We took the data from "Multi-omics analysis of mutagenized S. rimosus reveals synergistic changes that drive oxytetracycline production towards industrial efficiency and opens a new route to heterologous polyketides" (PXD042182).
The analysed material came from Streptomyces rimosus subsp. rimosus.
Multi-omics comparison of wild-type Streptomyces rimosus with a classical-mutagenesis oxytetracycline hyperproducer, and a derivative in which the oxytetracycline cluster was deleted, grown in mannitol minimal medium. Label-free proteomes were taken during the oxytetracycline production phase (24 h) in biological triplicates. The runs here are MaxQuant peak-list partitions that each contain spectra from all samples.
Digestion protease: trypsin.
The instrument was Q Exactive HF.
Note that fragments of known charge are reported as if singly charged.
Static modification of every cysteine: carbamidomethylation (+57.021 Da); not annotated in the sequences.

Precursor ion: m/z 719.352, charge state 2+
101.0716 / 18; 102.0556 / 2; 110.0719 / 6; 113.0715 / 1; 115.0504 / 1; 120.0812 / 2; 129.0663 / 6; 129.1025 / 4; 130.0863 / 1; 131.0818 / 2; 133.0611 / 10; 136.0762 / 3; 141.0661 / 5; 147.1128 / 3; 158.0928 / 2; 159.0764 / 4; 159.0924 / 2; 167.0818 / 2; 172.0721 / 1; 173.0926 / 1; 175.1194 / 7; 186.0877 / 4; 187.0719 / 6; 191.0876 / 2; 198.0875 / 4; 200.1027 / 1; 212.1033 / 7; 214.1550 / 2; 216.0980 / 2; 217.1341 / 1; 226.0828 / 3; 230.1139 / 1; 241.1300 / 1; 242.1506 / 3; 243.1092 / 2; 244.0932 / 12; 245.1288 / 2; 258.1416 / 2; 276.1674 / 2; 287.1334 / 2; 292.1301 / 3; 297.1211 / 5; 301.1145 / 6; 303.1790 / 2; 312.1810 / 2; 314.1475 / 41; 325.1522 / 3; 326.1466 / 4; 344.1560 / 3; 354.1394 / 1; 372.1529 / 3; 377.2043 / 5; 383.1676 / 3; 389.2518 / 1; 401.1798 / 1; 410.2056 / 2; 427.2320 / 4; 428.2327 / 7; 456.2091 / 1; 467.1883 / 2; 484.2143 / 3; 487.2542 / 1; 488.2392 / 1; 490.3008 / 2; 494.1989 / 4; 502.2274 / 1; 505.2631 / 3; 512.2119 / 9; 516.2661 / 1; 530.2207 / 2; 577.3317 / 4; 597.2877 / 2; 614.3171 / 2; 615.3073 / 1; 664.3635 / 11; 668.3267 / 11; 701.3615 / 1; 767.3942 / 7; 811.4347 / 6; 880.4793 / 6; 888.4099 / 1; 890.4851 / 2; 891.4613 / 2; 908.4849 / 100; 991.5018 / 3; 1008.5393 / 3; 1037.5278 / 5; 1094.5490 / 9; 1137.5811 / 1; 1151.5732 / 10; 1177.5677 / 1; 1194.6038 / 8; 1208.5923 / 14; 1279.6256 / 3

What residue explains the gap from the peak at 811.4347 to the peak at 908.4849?
Observed difference: 97.0502. Matching residue: proline (P). Residue mass: 97.0528.

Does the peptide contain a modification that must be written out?
Modifications to report: none.

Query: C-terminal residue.
The residue is arginine (R).

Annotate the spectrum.
175.12 [y1 +R] | 276.17 [y2 +T] | 389.25 [y3 +L] | 490.30 [y4 +T] | 577.33 [y5 +S] | 664.36 [y6 +S] | 811.43 [y7 +F] | 908.48 [y8 +P] | 1037.53 [y9 +E] | 1094.55 [y10 +G] | 1151.57 [y11 +G] | 1208.59 [y12 +G] | 1279.63 [y13 +A] | 159.08 [b2 +GT] | 230.11 [b3 +A] | 287.13 [b4 +G] | 344.16 [b5 +G] | 401.18 [b6 +G] | 530.22 [b7 +E] | 158.09 [y1-NH3] | 891.46 [y8-NH3] | 141.07 [b2-H2O] | 212.10 [b3-H2O] | 326.15 [b5-H2O] | 383.17 [b6-H2O] | 512.21 [b7-H2O] | 131.08 [a2] | 502.23 [a7] | 101.07 [int(AG-CO)] | 115.05 [int(GG)] | 129.07 [int(AG)] | 172.07 [int(GGG)] | 173.09 [int(TA)] | 186.09 [int(AGG)] | 187.07 [int(GE)] | 217.13 [int(PF-CO)] | 226.08 [int(GGE-H2O)] | 243.11 [int(AGGG)] | 244.09 [int(GGE)] | 245.13 [int(PF)] | 301.11 [int(GGGE)] | 102.06 [immonium E] | 120.08 [immonium F]

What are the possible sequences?
1. GTAGGGEPFSSTLTR - 99%